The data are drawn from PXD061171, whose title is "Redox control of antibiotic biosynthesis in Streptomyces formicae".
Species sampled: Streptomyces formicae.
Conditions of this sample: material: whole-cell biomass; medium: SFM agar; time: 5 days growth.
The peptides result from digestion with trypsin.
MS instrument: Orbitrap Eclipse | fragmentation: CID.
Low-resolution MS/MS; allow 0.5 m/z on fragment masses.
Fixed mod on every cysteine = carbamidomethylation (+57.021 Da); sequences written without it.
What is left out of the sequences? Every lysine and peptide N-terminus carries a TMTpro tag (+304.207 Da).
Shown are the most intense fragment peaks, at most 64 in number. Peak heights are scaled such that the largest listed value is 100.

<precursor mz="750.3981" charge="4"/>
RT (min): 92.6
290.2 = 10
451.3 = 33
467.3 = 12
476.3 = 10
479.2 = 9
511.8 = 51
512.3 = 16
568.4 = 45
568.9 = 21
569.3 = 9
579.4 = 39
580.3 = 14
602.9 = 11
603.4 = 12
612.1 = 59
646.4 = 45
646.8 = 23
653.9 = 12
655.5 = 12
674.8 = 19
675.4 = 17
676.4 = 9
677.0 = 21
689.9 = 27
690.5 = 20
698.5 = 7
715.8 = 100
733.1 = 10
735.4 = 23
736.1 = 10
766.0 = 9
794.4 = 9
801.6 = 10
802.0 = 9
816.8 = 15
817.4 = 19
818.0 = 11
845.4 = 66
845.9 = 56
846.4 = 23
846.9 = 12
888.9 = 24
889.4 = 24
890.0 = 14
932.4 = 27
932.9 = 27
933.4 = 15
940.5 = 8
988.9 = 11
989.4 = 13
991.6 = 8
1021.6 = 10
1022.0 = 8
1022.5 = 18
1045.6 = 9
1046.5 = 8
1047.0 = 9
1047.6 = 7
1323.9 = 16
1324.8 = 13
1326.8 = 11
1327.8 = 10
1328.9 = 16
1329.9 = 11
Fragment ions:
mz,ion
451.3,y1 +K
579.4,y2 +Q
290.2,y2++
794.4,y5 +GSA
479.2,y6++ +Y
653.9,y9++ +DAY
735.4,y10++ +Y
817.4,y11++ +Y
845.4,y12++ +G
888.9,y13++ +S
932.9,y14++ +S
989.4,y15++ +L
1022.5,b7
511.8,b7++
568.4,b8++ +L
612.1,b9++ +S
1021.6,b16++
580.3,y2 isotope
Suggested sequence: VILGTYALSSGYYDAYYGSAQK
Chance of being right: 0.99
Modifications: only the fixed ones | Calculated monoisotopic mass: 2997.5621 Da | Intensity explained: 38% | Backbone bonds with an ion: 11 of 21 | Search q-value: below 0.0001 | Protein: Glutamyl-tRNA(Gln) amidotransferase subunit A (gatA, A0A291QGR4) | Residues: 363-384 | Species: Streptomyces formicae | Observed mass: 2997.563 Da